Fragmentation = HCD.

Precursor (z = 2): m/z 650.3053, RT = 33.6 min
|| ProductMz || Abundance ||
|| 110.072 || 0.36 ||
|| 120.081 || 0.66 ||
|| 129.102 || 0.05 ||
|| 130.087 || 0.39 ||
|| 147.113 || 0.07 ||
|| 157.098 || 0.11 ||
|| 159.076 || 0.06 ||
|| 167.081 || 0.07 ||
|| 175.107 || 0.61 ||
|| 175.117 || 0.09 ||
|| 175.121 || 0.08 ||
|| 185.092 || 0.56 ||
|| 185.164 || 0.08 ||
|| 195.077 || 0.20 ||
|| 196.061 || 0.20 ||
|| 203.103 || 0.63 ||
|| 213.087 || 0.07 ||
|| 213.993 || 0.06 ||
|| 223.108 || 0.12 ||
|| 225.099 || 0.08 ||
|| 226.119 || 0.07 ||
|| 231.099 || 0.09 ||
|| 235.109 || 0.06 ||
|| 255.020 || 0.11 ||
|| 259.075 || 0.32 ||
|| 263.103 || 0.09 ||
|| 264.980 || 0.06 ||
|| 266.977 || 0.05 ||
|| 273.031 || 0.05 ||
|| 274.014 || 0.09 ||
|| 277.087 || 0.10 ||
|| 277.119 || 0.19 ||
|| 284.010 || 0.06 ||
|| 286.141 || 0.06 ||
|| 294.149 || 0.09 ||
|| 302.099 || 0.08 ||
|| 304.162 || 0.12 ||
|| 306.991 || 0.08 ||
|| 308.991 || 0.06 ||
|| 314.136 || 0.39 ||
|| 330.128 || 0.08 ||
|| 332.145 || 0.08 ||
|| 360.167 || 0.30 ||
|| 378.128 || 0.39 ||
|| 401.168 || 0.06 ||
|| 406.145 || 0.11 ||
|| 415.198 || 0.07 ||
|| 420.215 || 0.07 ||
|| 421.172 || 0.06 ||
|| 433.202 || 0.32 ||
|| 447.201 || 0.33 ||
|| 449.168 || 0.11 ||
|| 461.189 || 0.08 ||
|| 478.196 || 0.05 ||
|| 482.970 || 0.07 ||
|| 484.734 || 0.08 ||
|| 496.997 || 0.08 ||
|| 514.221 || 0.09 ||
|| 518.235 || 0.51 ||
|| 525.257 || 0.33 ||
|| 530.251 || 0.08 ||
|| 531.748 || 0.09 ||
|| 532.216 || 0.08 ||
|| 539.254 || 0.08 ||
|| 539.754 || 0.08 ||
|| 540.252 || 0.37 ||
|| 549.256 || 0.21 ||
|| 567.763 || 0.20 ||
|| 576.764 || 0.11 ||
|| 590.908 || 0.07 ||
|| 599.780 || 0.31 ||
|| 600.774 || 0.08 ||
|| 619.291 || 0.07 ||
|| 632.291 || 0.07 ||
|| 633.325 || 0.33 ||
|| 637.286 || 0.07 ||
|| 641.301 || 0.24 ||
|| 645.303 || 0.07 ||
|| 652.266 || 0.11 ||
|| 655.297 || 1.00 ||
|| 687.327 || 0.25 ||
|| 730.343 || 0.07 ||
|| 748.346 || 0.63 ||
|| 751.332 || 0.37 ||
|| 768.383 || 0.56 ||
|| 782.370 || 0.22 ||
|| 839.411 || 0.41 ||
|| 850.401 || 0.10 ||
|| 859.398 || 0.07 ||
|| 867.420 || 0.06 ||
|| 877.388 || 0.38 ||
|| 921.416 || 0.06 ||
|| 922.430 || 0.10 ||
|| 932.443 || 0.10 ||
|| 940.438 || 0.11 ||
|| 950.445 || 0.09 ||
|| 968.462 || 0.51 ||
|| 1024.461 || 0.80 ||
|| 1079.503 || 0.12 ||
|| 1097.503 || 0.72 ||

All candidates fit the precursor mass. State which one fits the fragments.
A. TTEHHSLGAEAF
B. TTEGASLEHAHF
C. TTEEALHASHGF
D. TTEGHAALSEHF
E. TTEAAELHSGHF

TTEEALHASHGF, choice C. Number of matched b and y ions: 8 for A, 8 for B, 20 for C, 8 for D and 11 for E.

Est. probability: 0.99
Fragment annotation:
* 110.072 = imm. H
* 120.081 = imm. F
* 159.076 = internal AS
* 175.107 = a2
* 185.092 = b2-H2O
* 203.103 = b2
* 213.087 = internal TE-H2O
* 223.108 = y2
* 225.099 = internal SH
* 231.099 = internal TE
* 314.136 = b3-H2O
* 330.128 = internal EEA
* 332.145 = b3
* 360.167 = y3
* 420.215 = y8 2+
* 447.201 = y4
* 461.189 = b4
* 484.734 = y9 2+
* 514.221 = b5-H2O
* 518.235 = y5
* 530.251 = b10-H2O 2+
* 539.254 = b10 2+
* 539.754 = b10 2+ isotope
* 540.252 = y10-H2O 2+
* 549.256 = y10 2+
* 567.763 = b11 2+
* 599.780 = y11 2+
* 637.286 = y6-H2O
* 641.301 = precursor-H2O 2+
* 655.297 = y6
* 768.383 = y7
* 782.370 = b7
* 839.411 = y8
* 922.430 = b9-H2O
* 940.438 = b9
* 950.445 = y9-H2O
* 968.462 = y9
* 1079.503 = y10-H2O
* 1097.503 = y10